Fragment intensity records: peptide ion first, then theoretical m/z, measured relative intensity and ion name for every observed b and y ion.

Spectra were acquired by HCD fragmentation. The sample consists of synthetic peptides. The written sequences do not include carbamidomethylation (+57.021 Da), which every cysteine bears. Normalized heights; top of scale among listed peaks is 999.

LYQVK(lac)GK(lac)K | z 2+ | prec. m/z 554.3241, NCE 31
147.113	255	y1+
277.155	364	b2+
302.687	57	y4++
347.229	109	y2+
352.221	9	y5++
404.250	616	y3+
405.213	290	b3+
416.250	45	y6++
497.782	112	y7++
504.282	39	b4+
604.366	678	y4+
703.435	803	y5+
761.419	7	b6+
831.493	999	y6+
961.535	7	b7+
994.557	294	y7+

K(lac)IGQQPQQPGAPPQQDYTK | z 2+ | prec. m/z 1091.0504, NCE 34
314.207	144	b2+
371.229	43	b3+
499.287	104	b4+
627.346	130	b5+
654.309	48	y5+
852.457	48	b7+
879.421	102	y7+
976.473	999	y8+
980.516	41	b8+
1047.510	72	y9+
1201.585	529	y11+
1554.755	154	y14+

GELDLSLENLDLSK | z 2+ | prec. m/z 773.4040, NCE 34
147.113	305	y1+
187.071	953	b2+
234.145	374	y2+
300.155	368	b3+
347.229	287	y3+
415.182	430	b4+
462.256	353	y4+
575.340	140	y5+
615.298	56	b6+
689.383	295	y6+
818.425	349	y7+
931.509	352	y8+
1018.542	999	y9+
1131.626	334	y10+
1246.652	261	y11+
1359.737	60	y12+

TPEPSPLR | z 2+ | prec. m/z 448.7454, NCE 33
175.119	701	y1+
199.108	24	b2+
236.648	4	y4++
285.174	95	y5++
288.203	6	y2+
398.222	18	y7++
472.288	150	y4+
569.341	999	y5+
698.383	268	y6+
795.436	54	y7+

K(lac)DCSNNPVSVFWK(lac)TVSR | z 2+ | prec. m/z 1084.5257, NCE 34
175.119	361	y1+
262.151	126	y2+
316.150	249	b2+
361.219	99	y3+
462.267	229	y4+
662.383	232	y5+
848.462	307	y6+
995.531	519	y7+
1094.599	208	y8+
1181.631	607	y9+
1280.700	155	y10+
1377.753	999	y11+
1491.795	159	y12+
1605.838	69	y13+
1692.870	60	y14+